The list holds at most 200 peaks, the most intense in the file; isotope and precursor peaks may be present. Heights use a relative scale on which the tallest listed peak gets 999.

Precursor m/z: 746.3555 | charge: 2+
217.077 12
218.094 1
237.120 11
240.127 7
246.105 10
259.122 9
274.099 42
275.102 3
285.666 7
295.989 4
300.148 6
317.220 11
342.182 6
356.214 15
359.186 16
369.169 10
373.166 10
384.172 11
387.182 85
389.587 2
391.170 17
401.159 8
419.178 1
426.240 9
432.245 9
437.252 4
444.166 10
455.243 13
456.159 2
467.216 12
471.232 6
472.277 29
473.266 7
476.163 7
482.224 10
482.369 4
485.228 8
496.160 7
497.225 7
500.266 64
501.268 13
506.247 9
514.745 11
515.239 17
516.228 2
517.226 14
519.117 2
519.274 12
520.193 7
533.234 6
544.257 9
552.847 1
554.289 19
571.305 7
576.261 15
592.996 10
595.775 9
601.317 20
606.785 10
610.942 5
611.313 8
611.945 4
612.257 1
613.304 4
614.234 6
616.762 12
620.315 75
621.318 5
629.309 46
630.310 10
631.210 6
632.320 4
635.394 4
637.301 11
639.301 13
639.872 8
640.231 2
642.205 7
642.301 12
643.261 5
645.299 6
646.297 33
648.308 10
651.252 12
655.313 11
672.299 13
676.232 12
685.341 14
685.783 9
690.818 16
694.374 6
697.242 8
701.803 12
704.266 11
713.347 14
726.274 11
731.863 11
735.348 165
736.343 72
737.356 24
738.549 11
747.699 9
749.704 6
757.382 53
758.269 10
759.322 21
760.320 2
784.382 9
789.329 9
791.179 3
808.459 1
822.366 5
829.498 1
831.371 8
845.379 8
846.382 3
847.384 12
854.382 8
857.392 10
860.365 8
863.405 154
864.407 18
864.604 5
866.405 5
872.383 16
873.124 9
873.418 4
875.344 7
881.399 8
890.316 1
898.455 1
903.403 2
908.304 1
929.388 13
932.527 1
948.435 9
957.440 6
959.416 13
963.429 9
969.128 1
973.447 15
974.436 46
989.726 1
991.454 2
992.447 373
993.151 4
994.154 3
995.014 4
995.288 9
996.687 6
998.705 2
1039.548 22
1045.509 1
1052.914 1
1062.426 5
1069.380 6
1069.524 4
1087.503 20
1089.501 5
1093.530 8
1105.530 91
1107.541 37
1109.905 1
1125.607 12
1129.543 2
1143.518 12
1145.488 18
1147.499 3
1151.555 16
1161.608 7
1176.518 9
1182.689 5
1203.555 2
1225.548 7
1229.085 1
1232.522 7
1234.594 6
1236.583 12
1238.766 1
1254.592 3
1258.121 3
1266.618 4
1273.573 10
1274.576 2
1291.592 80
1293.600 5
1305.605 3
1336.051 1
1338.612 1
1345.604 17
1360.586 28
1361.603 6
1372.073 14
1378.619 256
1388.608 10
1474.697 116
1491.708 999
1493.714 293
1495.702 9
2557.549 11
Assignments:
317.220	y3
432.245	y4
519.274	y5
620.315	y6
735.348	y7
863.405	y8
992.447	y9
1105.530	y10
1234.594	y11
1291.592	y12
646.297	y12++
1378.619	y13
387.182	b4
500.266	b5
629.309	b6
757.382	b7
872.383	b8
973.447	b9
1232.522	b12
1345.604	b13
845.379	y8-H2O
974.436	y9-H2O
1087.503	y10-H2O
544.257	y10-H2O++
1273.573	y12-H2O
637.301	y12-H2O++
369.169	b4-H2O
854.382	b8-H2O
472.277	a5
601.317	a6
737.356	parent-H2O++
1491.708	parent
274.099	internal-SGE
275.102	internal-SGE iso1
501.268	b5 iso1
621.318	y6 iso1
630.310	b6 iso1
846.382	y8-H2O iso1
864.407	y8 iso1
1274.576	y12-H2O iso1
Putative peptide: ISGEIEQDTSDGLK - 99%
Mods: none | Molecular formula: C61H102N16O27 | Mass error: -9.1 ppm | Matched intensity: 63% | Backbone bonds with an ion: 13 of 13 | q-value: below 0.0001 | Protein match: Uncharacterized protein (PDIGIT_LOCUS6640, A0A9W4UC34) | Location: 218-231 | Taxon: Periconia digitata | Neutral mass: 1490.696 Da

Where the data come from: The sample material stems from Periconia digitata. Conditions of this sample: strain: Y3 (CNCM I-4278); material: mycelium. Digest: trypsin. Acquisition instrument: timsTOF Pro.